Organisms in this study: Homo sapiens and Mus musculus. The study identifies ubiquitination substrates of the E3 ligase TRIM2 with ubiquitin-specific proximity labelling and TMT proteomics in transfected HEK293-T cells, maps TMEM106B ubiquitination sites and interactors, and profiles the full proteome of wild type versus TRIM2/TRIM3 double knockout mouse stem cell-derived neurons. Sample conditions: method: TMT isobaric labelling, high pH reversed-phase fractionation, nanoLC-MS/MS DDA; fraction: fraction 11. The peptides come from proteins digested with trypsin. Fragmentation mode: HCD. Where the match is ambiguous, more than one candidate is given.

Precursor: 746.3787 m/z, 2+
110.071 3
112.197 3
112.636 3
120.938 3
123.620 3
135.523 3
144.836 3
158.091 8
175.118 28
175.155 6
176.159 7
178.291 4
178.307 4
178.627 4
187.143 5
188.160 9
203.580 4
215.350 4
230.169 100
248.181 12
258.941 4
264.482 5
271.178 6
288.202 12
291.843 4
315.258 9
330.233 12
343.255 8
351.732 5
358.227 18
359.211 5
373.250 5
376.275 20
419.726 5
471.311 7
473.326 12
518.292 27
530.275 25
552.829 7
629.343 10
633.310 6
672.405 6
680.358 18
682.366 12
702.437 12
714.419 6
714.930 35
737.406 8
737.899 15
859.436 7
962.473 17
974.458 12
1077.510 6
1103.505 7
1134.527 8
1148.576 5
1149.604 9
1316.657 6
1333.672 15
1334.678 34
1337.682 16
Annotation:
* 175.118 = y1
* 288.202 = y2
* 518.292 = y4
* 962.473 = y8
* 1077.510 = y9
* 1134.527 = y10
* 358.227 = b1
* 530.275 = b3
* 629.343 = b4
* 859.436 = b6
* 974.458 = b7
* 1103.505 = b8
* 158.091 = y1-NH3
* 271.178 = y2-NH3
* 330.233 = a1
* 230.169 = cleaved tag
Hits:
1. (+229.16)-QGDVTEDETIR | very high
Molecular formula: C58[13C]4H103N16[15N]O25; Calculated monoisotopic mass: 1490.7416 Da; Intensity explained: 45%; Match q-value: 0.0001; Protein match: Vacuolar protein-sorting-associated protein 36 (Vps36, Q91XD6); Position in protein: 206-216; Taxon: Mus musculus; Observed mass: 1490.743 Da